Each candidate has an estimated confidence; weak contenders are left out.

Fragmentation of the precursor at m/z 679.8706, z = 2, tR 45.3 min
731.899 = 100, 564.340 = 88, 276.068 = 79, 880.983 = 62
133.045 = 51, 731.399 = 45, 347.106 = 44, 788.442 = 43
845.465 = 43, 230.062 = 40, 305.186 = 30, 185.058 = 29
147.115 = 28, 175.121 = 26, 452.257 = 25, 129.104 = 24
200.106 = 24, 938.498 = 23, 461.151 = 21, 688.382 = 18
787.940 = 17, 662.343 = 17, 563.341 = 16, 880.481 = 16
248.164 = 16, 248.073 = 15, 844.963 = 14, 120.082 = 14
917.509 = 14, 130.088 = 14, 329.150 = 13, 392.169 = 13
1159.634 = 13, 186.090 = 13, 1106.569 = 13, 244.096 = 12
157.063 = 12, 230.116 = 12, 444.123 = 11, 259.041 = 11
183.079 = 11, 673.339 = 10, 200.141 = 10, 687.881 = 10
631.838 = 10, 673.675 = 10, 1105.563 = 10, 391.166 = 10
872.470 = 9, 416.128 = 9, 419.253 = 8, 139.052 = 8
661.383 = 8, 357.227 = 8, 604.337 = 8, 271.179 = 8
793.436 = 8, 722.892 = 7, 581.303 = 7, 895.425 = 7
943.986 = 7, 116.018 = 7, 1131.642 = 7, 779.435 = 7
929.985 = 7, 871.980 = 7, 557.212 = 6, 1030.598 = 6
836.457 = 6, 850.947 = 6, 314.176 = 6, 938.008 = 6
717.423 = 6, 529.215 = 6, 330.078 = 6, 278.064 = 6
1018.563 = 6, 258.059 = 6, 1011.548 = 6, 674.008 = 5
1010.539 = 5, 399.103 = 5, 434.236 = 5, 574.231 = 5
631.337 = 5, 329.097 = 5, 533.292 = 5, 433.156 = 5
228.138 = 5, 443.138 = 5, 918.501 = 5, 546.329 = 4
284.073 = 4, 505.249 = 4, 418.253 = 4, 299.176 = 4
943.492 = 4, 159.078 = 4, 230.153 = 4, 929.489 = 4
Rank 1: AQELAEIAVESAK, 0.90
PTMs: none; Chemical formula: C58H99N15O22; Calculated mass: 1357.7089 Da; Explained intensity: 13%; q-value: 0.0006; Termini: one end was not made by the enzyme; Order not shown by the fragments: A1-Q2, A5-E6, A8-E10, S11-A12
Peaks accounted for: y_1 147.115, y_3 305.186, y_6 604.337, y_7 717.423, y_9 917.509, y_10 1030.598, y_11 1159.634, b_2 200.106, b_3 329.150, y_1-H2O 129.104, y_1-NH3 130.088, y_2-H2O 200.141, b_2-NH3 183.079

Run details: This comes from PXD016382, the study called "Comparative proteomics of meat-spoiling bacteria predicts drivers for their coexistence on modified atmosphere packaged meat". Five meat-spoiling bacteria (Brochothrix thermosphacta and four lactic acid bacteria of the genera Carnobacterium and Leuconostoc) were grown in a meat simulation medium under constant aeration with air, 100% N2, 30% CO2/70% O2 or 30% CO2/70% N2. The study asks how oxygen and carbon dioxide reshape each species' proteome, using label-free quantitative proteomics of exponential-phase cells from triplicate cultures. Sample details: material: bacterial cells; medium: meat simulation medium; time: exponential growth phase. The protein sample was treated with trypsin for digestion. Instrument = Q Exactive HF-X; fragmentation = HCD.